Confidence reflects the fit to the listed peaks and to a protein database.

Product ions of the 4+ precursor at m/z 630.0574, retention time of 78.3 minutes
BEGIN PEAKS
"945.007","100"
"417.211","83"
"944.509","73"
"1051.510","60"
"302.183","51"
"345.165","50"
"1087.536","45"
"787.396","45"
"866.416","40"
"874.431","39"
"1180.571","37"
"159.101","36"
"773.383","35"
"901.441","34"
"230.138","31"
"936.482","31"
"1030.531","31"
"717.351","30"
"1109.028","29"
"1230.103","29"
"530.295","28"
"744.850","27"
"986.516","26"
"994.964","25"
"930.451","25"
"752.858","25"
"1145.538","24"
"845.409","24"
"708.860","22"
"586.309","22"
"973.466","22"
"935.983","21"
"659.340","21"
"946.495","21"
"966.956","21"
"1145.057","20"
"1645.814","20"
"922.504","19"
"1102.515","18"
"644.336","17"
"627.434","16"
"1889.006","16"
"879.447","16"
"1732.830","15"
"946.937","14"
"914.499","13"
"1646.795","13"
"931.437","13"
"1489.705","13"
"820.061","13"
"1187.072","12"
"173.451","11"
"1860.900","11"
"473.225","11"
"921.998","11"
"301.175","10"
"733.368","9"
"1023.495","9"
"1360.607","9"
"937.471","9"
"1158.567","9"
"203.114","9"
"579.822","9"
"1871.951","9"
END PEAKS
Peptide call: QGVDLEQSRKEEEQQMLQDAR (99%)
Chemical formula: C101H169N33O40S
Calculated monoisotopic mass: 2516.1925 Da
Cleavages seen: 20 of 20
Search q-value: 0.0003
Protein match: Protein phosphatase 1 regulatory subunit 12B (Ppp1r12b, Q8BG95)
Protein positions: 180-200
Neutral mass: 2516.200 Da
Residues the ladder does not order: none
Assigned peaks:
z1 159.101
c2 203.114
z2 230.138
c3-H 301.175
c3 302.183
z3 345.165
c4 417.211
z4 473.225
c5 530.295
c10 2+ 579.822
z5 586.309
c11 2+ 644.336
c6 659.340
c12 2+ 708.860
z6 717.351
y6 733.368
z12 2+ 744.850
c13 2+ 773.383
c7 787.396
z7 845.409
z14 2+ 866.416
c8 874.431
c15 2+ 901.441
z15 2+ 930.451
c16 2+ 966.956
z8 973.466
z16 2+ 994.964
c17 2+ 1023.495
c9 1030.531
z17 2+ 1051.510
c18 2+ 1087.536
z9 1102.515
z18 2+ 1109.028
c19 2+ 1145.057
z19 2+ 1158.567
c20 2+ 1180.571
z20 2+ 1187.072
z11 1360.607
z12+H 1489.705
z14+H 1732.830
z15+H 1860.900

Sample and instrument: The sample comes from Mus musculus. Digestion protease: trypsin. Setup: LTQ Orbitrap Elite, ETD.